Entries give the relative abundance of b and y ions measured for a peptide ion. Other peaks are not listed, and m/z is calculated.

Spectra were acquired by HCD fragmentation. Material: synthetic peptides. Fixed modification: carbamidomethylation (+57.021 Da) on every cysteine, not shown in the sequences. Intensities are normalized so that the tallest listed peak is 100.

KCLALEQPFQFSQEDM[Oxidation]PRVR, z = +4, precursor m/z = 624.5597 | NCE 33
175.119; 79 [y1] / 237.131; 3 [b4++] / 264.174; 2 [y4++] / 274.187; 8 [y2] / 289.133; 6 [b2] /
293.673; 2 [b5++] / 337.692; 38 [y5++] / 358.194; 19 [b6++] / 395.205; 8 [y6++] / 402.217; 14 [b3] /
422.223; 12 [b7++] / 459.727; 10 [y7++] / 470.750; 8 [b8++] / 473.254; 51 [b4] / 523.756; 15 [y8++] /
527.341; 10 [y4] / 551.600; 28 [y13+++] / 567.272; 66 [y9++] / 586.338; 85 [b5] / 608.313; 5 [b10++] /
640.806; 100 [y10++] / 674.377; 24 [y5] / 704.836; 85 [y11++] / 715.381; 53 [b6] / 778.370; 40 [y12++] /
789.393; 9 [b13++] / 789.404; 9 [y6] / 789.712; 4 [y19+++] / 826.896; 70 [y13++] / 843.439; 53 [b7] /
1087.560; 4 [b9]

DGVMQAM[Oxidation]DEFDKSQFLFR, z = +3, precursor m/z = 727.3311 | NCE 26
173.056; 7 [b2] / 175.119; 3 [y1] / 272.124; 49 [b3] / 322.187; 2 [y2] / 403.165; 7 [b4] /
435.271; 2 [y3] / 463.266; 2 [y7++] / 520.780; 2 [y8++] / 531.223; 3 [b5] / 582.340; 6 [y4] /
594.314; 3 [y9++] / 602.260; 2 [b6] / 658.835; 4 [y10++] / 710.398; 4 [y5] / 716.349; 7 [y11++] /
789.867; 20 [y12++] / 797.430; 6 [y6] / 825.385; 68 [y13++] / 889.414; 54 [y14++] / 925.525; 5 [y7] /
954.935; 100 [y15++] / 1004.469; 3 [y16++] / 1040.552; 2 [y8] / 1187.621; 2 [y9] / 1316.663; 1 [y10]

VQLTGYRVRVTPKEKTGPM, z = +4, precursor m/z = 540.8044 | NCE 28
150.058; 1 [y1] / 228.134; 12 [b2] / 247.111; 3 [y2] / 304.133; 1 [y3] / 341.218; 1 [b3] /
499.287; 1 [b5] / 500.289; 1 [y13+++] / 500.300; 1 [b13+++] / 573.651; 1 [y15+++] / 586.012; 1 [b15+++] /
607.333; 12 [y16+++] / 637.372; 1 [b11++] / 638.702; 2 [b17+++] / 645.028; 100 [y17+++] / 662.318; 1 [y6] /
687.714; 64 [y18+++] / 749.946; 1 [b13++]

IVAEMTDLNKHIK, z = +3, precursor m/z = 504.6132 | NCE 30
147.113; 7 [y1] / 213.160; 20 [b2] / 260.197; 7 [y2] / 284.197; 1 [b3] / 376.742; 2 [y6++] /
397.256; 9 [y3] / 434.256; 1 [y7++] / 484.780; 8 [y8++] / 525.351; 3 [y4] / 550.300; 23 [y9++] /
614.821; 14 [y10++] / 626.821; 1 [b11++] / 639.394; 5 [y5] / 650.340; 100 [y11++] / 699.874; 31 [y12++] /
752.478; 7 [y6] / 867.505; 9 [y7] / 968.552; 16 [y8] / 1099.593; 10 [y9] / 1228.635; 2 [y10] /
1252.635; 1 [b11]